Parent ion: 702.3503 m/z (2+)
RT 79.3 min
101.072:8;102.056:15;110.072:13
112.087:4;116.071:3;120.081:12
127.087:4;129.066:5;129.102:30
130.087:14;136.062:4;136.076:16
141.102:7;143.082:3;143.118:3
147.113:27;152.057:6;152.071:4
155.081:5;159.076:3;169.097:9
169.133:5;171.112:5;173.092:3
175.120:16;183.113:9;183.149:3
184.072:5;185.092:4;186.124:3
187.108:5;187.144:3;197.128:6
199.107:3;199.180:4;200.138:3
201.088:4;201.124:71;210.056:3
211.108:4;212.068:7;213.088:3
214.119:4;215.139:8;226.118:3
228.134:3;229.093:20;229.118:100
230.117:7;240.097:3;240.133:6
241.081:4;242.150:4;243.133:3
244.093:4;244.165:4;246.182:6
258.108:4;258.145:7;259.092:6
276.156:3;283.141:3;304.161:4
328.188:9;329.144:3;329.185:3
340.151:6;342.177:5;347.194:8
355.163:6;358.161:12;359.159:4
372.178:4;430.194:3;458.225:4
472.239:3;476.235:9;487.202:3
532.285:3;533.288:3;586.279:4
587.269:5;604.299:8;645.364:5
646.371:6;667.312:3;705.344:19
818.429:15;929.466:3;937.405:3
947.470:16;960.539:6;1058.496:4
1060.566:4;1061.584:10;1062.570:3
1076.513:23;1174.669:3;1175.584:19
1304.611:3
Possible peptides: {"VEVEELTQEAEK": "firm, 99%"}
Modified residues: none
Cleavages seen: 11 of 11
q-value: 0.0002
Source protein: LUC7 related splicing factor homolog (CELE_Y119D3B.12, H2L0S8)
Residues: 171-182
Measured neutral mass: 1402.686 Da
Order not shown by the fragments: none
Assigned peaks:
101.072,imm. Q
102.056,imm. E
129.102,y1-H2O
130.087,y1-NH3
147.113,y1
173.092,internal EA-CO
187.144,internal LT-CO
197.128,internal LT-H2O
201.088,internal EA
201.124,a2
211.108,b2-H2O
215.139,internal LT
229.118,b2
240.097,internal QE-H2O
241.081,internal EE-H2O
243.133,internal EL
258.108,internal QE
258.145,y2-H2O
259.092,internal EE
276.156,y2
328.188,b3
329.144,internal QEA
329.185,y3-H2O
340.151,internal EVE-H2O
347.194,y3
358.161,internal EVE
359.159,internal TQE
372.178,internal EEL
430.194,internal TQEA
458.225,y4-H2O
472.239,internal ELTQ
476.235,y4
487.202,internal EVEE
586.279,b5
587.269,y5-NH3
604.299,y5
705.344,y6
818.429,y7
929.466,y8-H2O
947.470,y8
1058.496,y9-H2O
1076.513,y9
1175.584,y10
1304.611,y11

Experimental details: The study's record names Caenorhabditis elegans and Homo sapiens. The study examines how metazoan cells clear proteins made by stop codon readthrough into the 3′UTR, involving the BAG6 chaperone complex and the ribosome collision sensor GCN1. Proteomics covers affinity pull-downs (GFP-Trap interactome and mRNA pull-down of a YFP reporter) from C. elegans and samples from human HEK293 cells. The peptides result from digestion with trypsin. Setup: Q Exactive HF, HCD.